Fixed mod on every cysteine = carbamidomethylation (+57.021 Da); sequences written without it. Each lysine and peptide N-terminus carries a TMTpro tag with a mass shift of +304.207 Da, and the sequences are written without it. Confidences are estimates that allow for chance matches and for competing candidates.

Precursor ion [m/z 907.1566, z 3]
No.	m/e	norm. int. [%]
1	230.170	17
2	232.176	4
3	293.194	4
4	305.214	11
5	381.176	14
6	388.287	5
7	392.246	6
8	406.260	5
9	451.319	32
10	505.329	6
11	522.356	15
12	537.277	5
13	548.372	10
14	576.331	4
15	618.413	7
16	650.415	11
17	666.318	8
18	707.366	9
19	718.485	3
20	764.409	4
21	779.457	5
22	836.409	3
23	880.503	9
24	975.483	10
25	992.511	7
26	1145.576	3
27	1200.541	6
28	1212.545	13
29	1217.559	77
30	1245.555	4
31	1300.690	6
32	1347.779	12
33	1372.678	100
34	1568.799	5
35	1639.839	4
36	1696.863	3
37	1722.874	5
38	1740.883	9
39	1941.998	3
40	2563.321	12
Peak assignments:
- 305.214: cleaved tag
- 381.176: PPAD internal
- 392.246: b1
- 451.319: y1
- 505.329: y2-NH3
- 522.356: y2
- 576.331: y9^2
- 650.415: y4
- 707.366: b3
- 779.457: y5
- 836.409: b4
- 880.503: y6
- 975.483: b5-NH3
- 992.511: b5
- 1347.779: y11
- 1372.678: b9
- 1568.799: b11
- 1639.839: b12
- 1722.874: b13-H2O
- 1740.883: b13
Call: SWEERPPADPVATVTEGAAK
How sure: near certain, 99%
Also possible: none
Mods: only the fixed ones | Molecular formula: C108[13C]14H193N27[15N]4O38 | Theoretical neutral mass: 2718.4474 Da | Precursor mass error: +0.2 ppm | Explained intensity: 58% | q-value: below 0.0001 | Protein: tRNA (guanine(26)-N(2))-dimethyltransferase (Trmt1, Q3TX08) | Residues: 45-64 | Protein's organism: Mus musculus | Measured neutral mass: 2718.448 Da | Residues the ladder does not order: W2-E3, P6-D9, P10-V11, G17-A18

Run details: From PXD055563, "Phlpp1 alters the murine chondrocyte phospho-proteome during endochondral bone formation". The biological source of the sample is Mus musculus. Conditions of this sample: material: chondrocytes; extract: total protein (unenriched); fraction: 09. The protease here was trypsin. Spectra were acquired on Orbitrap Fusion Lumos.